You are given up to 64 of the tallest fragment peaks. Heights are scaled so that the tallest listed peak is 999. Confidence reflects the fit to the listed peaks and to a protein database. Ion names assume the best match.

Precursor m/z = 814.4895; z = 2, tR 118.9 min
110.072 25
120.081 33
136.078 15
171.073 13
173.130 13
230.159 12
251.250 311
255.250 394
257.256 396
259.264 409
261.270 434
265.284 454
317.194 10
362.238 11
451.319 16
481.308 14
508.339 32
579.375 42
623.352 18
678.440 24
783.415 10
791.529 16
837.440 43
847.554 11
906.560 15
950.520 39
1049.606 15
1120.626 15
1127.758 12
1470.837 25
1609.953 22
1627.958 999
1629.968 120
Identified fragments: [(451.319, "y1"), (508.339, "y2"), (579.375, "y3"), (678.440, "y4"), (791.529, "y5"), (906.560, "y6"), (362.238, "b1"), (623.352, "b3"), (837.440, "b5"), (950.520, "b6"), (1049.606, "b7"), (1120.626, "b8"), (481.308, "a2"), (1627.958, "prec"), (120.081, "imm F")]
Proposed peptides: {"(tmtpro)-GFNVDLVAGK(tmtpro)": 0.90}
Modifications: a TMTpro tag on the N-terminus and a TMTpro tag on K10 | Molecular formula: C62[13C]14H124N14[15N]4O20 | Calculated monoisotopic mass: 1626.9590 Da | Cleavages seen: 8 of 9 | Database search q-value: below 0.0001 | Source protein: Galectin (Lgals8, G3HWD9) | Protein positions: 212-221 | Taxon: Cricetulus griseus | Neutral mass: 1626.964 Da

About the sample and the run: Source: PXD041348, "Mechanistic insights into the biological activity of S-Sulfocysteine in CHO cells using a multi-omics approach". Sample origin: Cricetulus griseus. Experimental condition: run type: fraction series; strain: CHO-K1 GS; material: cells; extract: tryptic peptides, high pH reversed-phase fraction; fraction: fraction 3. The peptides result from digestion with trypsin. The experiment used timsTOF Pro as its mass spectrometer.